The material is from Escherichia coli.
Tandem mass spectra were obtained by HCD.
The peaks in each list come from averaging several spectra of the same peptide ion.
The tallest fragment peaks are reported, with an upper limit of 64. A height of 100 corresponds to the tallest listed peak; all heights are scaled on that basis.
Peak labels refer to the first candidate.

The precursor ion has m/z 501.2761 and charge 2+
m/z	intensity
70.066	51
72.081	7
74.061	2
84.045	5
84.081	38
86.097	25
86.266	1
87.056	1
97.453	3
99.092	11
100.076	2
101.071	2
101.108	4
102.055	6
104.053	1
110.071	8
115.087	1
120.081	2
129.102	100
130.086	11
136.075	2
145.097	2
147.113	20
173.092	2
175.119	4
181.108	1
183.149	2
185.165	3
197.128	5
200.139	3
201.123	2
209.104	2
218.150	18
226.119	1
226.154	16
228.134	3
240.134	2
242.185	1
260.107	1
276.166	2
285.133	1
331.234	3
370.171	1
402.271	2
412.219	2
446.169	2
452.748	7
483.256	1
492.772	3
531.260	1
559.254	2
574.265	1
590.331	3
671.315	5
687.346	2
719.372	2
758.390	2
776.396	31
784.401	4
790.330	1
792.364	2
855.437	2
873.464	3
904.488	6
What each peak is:
y1-H2O 129.102
imm(P) 70.066
imm(K-NH3) 84.081
y8 776.396
imm(L/I) 86.097
y1 147.113
y2 218.150
b2 226.154
y1-NH3 130.086
y9++ 452.748
y9 904.488
imm(E) 102.055
b7 671.315
imm(E-H2O) 84.045
imm(K) 101.108
b8 784.401
y6 590.331
y2-H2O 200.139
y3 331.234
b9 855.437
y4 402.271
b4 412.219
y2-NH3 201.123
y8-H2O 758.390
y7 719.372
imm(M) 104.053
int(GMA) 260.107
b5-H2O++ 226.119
Interpretation: PKGEGMAIAK - 99%
Modifications: none | Matched intensity: 80% | Cleavages seen: 8 of 9 | Protein match: Ketol-acid reductoisomerase (NADP(+)) (ilvC, P05793)